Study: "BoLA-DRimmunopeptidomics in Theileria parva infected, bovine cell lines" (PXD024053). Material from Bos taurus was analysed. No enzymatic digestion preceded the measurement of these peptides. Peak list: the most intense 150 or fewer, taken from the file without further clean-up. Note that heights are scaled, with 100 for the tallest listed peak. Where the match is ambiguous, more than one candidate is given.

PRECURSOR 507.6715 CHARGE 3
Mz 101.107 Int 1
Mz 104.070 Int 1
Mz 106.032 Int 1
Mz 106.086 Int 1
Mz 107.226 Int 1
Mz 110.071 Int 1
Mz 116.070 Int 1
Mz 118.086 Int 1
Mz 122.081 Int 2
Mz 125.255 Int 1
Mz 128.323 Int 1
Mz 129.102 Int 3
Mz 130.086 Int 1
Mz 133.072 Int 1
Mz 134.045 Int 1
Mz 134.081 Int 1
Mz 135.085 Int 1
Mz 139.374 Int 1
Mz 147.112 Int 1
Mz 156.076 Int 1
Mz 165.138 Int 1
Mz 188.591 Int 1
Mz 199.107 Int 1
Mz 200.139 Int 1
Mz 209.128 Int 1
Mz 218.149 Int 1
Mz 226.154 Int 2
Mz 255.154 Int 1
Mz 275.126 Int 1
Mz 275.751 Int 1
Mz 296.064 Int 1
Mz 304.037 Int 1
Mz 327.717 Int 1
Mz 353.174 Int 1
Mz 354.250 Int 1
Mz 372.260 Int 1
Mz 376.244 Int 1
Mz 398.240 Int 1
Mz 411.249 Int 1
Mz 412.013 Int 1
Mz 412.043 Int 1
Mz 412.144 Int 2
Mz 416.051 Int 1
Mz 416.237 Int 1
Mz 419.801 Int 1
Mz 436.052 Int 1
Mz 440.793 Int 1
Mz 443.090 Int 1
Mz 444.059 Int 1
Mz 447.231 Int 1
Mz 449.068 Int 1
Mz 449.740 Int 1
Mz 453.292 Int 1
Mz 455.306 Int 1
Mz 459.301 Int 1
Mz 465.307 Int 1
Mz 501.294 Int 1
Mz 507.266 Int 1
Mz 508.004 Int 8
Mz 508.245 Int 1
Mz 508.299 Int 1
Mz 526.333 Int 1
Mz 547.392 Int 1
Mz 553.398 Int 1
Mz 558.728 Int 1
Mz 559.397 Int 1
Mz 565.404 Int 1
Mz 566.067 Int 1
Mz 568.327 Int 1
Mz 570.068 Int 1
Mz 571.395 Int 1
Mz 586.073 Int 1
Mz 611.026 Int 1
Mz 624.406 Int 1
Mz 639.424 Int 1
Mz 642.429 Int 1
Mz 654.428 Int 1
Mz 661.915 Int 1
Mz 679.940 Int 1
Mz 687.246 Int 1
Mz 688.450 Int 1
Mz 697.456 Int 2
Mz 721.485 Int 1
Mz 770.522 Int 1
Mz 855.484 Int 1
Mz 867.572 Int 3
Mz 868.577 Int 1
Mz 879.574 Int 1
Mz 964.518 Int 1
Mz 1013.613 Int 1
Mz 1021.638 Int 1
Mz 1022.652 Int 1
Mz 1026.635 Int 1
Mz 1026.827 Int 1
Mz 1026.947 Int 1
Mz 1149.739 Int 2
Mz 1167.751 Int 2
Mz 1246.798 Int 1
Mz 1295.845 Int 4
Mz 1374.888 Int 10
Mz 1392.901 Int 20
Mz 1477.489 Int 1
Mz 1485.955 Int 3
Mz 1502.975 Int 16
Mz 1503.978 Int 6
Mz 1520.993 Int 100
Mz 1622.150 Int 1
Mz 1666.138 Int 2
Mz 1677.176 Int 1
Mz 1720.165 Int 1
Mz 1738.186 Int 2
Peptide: KPKTAKPKAAKPKK (99%)
Modified residues: none
Monoisotopic mass: 1519.9926 Da
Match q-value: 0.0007
Source protein: H1.4 linker histone, cluster member (H1-4, G3MWV5)
Organism: Bos taurus
Neutral mass: 1519.993 Da
Matched peaks: {"147.112": "y1 +K", "372.260": "y3 +PK", "571.395": "y5 +AK", "642.429": "y6 +A", "770.522": "y7 +K", "867.572": "y8 +P", "1167.751": "y11 +TAK", "1295.845": "y12 +K", "1392.901": "y13 +P", "226.154": "b2 +KP", "354.250": "b3 +K", "526.333": "b5 +TA", "654.428": "b6 +K", "327.717": "b6^2+", "376.244": "b7^2+ +P", "879.574": "b8 +K", "1021.638": "b10 +AA", "1149.739": "b11 +K", "1246.798": "b12 +P", "1374.888": "b13 +K", "129.102": "y1-H2O", "130.086": "y1-NH3", "639.424": "y12-H2O^2+", "209.128": "b2-NH3", "255.154": "b5-NH3^2+", "101.107": "a1", "1520.993": "parent", "398.240": "int PKTA", "868.577": "y8 isotope"}